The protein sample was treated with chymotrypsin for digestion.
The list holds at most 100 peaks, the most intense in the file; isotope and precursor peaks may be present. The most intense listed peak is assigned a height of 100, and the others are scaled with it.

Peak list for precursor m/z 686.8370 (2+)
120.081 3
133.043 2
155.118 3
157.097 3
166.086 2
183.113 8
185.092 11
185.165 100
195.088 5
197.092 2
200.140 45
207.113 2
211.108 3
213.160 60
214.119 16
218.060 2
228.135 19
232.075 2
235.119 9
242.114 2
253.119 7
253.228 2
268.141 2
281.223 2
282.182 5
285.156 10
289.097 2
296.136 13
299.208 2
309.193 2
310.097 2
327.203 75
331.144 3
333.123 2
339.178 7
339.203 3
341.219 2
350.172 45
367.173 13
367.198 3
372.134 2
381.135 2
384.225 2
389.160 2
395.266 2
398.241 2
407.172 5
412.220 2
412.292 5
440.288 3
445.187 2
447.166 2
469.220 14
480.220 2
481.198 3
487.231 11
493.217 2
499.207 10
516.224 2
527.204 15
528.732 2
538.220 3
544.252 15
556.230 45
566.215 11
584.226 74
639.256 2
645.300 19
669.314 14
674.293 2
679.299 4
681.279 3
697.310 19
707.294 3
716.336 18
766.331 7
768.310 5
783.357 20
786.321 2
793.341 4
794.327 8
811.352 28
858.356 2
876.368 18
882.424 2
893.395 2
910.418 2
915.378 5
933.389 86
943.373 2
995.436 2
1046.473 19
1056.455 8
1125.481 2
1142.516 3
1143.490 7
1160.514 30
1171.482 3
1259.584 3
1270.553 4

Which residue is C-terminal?
F, that is, phenylalanine.

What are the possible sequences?
#1 LVNLGC(+57.02)ATGHPSF (0.99)

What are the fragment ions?
166.086 = y1+; 253.119 = y2+; 350.172 = y3+; 487.231 = y4+; 544.252 = y5+; 645.300 = y6+; 716.336 = y7+; 876.368 = y8+; 933.389 = y9+; 1046.473 = y10+; 1160.514 = y11+; 1259.584 = y12+; 213.160 = b2+; 327.203 = b3+; 440.288 = b4+; 469.220 = y4-H2O+; 858.356 = y8-H2O+; 915.378 = y9-H2O+; 1142.516 = y11-H2O+; 1143.490 = y11-NH3+; 309.193 = b3-H2O+; 185.165 = a2+; 299.208 = a3+; 412.292 = a4+; 157.097 = int PS-CO; 185.092 = int PS; 195.088 = int GH; 200.140 = int NL-CO; 214.119 = int VN; 218.060 = int GC(+57.02); 228.135 = int NL; 232.075 = int C(+57.02)A; 235.119 = int HP; 285.156 = int NLG; 289.097 = int GC(+57.02)A; 296.136 = int TGH; 331.144 = int LGC(+57.02); 333.123 = int C(+57.02)AT; 367.173 = int ATGH; 384.225 = int VNLG; 445.187 = int NLGC(+57.02); 120.081 = Imm-F; 133.043 = Imm-C(cam)

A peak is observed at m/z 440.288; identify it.
The ion b4+ accounts for m/z 440.288: the first 4 residues (LVNL), charge 1+.

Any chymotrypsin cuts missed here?
2: after L1 and L4.

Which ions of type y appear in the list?
y1, y2, y3, y4, y5, y6, y7, y8, y9, y10, y11 and y12.

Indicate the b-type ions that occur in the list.
b2, b3 and b4.